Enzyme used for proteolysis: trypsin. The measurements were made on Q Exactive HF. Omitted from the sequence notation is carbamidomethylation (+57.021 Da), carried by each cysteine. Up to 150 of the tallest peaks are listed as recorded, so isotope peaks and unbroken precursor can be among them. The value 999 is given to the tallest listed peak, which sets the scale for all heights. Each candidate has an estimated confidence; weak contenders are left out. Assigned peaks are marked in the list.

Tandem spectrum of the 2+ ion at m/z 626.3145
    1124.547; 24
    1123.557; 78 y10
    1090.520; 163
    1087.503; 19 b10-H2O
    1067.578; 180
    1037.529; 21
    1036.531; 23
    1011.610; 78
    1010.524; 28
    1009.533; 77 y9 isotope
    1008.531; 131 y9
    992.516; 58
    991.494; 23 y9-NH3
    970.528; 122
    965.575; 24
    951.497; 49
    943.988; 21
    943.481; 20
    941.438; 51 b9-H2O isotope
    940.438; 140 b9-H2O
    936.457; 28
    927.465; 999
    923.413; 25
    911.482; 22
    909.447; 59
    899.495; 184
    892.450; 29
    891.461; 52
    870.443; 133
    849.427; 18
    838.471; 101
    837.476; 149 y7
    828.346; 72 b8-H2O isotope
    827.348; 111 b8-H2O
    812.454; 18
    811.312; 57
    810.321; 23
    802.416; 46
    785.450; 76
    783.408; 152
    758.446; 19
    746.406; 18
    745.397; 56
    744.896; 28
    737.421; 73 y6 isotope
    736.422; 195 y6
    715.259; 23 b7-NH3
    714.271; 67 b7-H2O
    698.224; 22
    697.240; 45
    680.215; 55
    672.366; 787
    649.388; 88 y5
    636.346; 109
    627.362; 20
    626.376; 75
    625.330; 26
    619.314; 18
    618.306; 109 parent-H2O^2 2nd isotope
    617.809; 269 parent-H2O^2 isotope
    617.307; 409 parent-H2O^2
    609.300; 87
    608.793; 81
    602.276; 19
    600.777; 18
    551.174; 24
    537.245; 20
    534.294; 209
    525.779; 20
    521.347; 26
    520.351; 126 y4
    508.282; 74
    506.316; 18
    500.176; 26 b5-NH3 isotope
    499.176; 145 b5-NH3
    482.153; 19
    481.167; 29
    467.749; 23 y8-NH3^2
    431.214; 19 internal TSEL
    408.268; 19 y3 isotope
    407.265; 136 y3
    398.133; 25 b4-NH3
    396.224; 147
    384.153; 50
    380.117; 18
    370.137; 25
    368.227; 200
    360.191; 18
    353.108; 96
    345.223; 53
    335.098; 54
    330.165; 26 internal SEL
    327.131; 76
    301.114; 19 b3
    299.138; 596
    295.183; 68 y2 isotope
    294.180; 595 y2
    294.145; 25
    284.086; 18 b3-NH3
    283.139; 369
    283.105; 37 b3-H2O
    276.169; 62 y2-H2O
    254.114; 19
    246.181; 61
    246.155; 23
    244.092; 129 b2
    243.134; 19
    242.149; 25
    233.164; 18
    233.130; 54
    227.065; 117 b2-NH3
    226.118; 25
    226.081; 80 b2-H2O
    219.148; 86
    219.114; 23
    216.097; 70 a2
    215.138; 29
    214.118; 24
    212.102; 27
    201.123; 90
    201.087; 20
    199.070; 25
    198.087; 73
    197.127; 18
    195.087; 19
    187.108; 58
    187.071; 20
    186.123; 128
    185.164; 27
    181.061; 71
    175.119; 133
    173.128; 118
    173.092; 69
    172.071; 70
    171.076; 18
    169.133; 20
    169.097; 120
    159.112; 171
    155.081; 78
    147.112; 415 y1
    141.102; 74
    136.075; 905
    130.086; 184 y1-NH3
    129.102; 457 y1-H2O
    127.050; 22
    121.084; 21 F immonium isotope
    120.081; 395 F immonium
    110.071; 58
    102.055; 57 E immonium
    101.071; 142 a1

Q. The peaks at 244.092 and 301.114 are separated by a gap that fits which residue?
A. The spacing comes out at 57.022. That corresponds to glycine (G), residue mass 57.021.

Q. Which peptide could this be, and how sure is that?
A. QDGNTSELIFK
Confidence in the match: almost certain
Looks chimeric with: YYGSFQYVAR (2+), giving 175.12 -> y1, 246.16 -> y2, 327.13 -> b2, 345.22 -> y3, 384.15 -> b3, 636.35 -> y5, 783.41 -> y6, 870.44 -> y7, 927.47 -> y8